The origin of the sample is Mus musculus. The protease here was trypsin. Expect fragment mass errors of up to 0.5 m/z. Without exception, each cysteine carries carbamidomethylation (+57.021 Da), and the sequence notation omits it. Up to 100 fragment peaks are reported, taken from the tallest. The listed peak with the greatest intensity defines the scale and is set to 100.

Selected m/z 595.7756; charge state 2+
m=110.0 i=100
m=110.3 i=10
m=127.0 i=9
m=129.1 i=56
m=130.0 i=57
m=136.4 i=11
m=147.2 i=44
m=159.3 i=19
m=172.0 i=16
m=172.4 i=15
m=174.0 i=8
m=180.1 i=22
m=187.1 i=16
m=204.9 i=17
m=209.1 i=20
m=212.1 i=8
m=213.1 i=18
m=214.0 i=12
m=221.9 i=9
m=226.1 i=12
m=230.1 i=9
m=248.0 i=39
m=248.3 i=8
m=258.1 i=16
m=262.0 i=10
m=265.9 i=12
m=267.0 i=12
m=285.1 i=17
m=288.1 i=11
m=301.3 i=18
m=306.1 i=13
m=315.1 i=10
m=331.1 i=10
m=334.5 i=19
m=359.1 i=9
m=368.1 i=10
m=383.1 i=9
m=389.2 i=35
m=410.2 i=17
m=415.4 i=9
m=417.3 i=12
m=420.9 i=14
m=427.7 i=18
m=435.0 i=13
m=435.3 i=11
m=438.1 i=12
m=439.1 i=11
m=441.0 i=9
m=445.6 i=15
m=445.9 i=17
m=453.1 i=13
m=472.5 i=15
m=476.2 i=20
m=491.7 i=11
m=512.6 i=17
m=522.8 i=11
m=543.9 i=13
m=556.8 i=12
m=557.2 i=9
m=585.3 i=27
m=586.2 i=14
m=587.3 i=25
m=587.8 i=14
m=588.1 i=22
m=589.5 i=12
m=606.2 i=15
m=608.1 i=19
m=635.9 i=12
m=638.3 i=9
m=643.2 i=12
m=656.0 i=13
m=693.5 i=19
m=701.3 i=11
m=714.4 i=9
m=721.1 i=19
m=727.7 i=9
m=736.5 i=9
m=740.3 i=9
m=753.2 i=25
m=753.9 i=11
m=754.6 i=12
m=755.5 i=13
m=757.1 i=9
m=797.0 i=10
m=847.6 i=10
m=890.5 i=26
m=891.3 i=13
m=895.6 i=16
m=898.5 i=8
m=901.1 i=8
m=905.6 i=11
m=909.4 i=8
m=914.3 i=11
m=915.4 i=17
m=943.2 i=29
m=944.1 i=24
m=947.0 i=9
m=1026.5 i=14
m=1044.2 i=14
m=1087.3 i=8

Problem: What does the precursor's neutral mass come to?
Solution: 1189.537 Da, the result of (m/z minus 1.00728) times 2.

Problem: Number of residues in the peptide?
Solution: A total of 11 residues.

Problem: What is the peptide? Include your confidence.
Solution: NGEHFATGETK
Match confidence: 99%
Runners-up: none

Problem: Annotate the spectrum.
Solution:
y1+ +K 147.2
y2+ +T 248.0
y6+ 606.2
y7+ +F 753.2
y8+ +H 890.5
b2+ +NG 172.0
b4+ +EH 438.1
b5+ +F 585.3
y1-H2O+ 129.1
y1-NH3+ 130.0
b6-H2O+ 638.3
b7-NH3+ 740.3
b10-H2O+ 1026.5
a4+ 410.2
Imm-H 110.0

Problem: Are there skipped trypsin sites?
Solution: Zero.

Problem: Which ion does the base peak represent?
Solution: The peak at m/z 110.0 belongs to Imm-H, i.e. the immonium ion of histidine.